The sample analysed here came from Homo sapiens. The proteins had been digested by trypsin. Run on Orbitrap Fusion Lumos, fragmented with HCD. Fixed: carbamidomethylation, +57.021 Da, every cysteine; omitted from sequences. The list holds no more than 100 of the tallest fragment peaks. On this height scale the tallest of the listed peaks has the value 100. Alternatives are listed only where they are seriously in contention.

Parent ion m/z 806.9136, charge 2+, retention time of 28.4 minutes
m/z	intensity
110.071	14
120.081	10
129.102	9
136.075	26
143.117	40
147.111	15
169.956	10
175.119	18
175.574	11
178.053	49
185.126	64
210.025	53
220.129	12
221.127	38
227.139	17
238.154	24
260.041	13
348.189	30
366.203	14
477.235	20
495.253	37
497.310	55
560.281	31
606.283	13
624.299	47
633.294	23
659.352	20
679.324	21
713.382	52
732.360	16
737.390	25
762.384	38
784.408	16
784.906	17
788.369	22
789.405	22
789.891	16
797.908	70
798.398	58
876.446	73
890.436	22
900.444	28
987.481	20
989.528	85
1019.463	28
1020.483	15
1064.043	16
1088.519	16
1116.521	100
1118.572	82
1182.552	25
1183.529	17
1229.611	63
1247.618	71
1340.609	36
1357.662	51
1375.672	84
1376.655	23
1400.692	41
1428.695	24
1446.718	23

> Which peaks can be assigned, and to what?
* 1116.52 = b9
* 989.53 = y8
* 1375.67 = y11
* 1118.57 = y9
* 876.45 = y7
* 1247.62 = y10
* 797.91 = precursor-H2O(2+)
* 185.13 = y1
* 1229.61 = b10
* 798.40 = precursor-NH3(2+)
* 497.31 = y4
* 713.38 = y6
* 1357.66 = b11
* 624.30 = b5
* 221.13 = b2-NH3
* 762.38 = y12-H2O(2+)
* 495.25 = b4
* 348.19 = y6-H2O(2+)
* 900.44 = b7
* 136.08 = immonium Y
* 238.15 = b2
* 1428.70 = b12
* 987.48 = b8
* 1088.52 = a9
* 606.28 = b5-H2O

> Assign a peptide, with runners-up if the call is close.
* AR[+10.0083]QEELYSELQAR[+10.0083] [99%]

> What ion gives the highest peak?
The ion b9 gives the peak at m/z 1116.521; it corresponds to the first 9 residues (ARQEELYSE), charge 1+.

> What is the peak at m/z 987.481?
The peak at m/z 987.481 belongs to b8, i.e. the first 8 residues (ARQEELYS), charge 1+.

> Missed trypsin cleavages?
There are none.